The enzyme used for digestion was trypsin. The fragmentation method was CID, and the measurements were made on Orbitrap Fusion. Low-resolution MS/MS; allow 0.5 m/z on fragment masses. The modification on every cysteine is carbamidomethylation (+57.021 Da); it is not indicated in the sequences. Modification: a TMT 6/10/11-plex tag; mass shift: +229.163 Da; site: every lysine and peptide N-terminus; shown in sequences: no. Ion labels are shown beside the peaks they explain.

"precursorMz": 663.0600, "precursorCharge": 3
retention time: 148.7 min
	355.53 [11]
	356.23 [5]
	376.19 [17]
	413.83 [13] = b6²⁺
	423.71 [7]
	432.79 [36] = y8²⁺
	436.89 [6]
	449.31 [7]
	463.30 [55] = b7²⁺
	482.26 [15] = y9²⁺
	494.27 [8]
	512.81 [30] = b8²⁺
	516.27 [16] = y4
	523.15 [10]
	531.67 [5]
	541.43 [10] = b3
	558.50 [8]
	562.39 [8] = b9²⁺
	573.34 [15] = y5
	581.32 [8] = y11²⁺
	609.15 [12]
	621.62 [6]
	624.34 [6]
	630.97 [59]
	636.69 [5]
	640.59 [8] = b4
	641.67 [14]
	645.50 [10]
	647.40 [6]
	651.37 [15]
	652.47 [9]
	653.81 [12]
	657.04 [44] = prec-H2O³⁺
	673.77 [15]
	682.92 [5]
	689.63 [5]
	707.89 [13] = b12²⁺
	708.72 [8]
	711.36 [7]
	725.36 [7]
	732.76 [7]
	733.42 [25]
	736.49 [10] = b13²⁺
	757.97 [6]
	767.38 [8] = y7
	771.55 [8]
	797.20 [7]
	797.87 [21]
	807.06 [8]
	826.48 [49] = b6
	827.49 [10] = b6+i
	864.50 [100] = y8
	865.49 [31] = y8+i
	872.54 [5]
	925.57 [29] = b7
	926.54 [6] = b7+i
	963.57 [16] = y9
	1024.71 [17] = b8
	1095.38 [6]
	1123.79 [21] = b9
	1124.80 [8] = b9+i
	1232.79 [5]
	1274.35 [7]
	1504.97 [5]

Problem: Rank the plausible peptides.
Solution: VLVVADVVVPGHGPPFR
Probability correct: 0.99
Alternative assignments: nothing close

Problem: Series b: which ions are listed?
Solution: b3, b4, b6, b7, b8, b9, b12 and b13.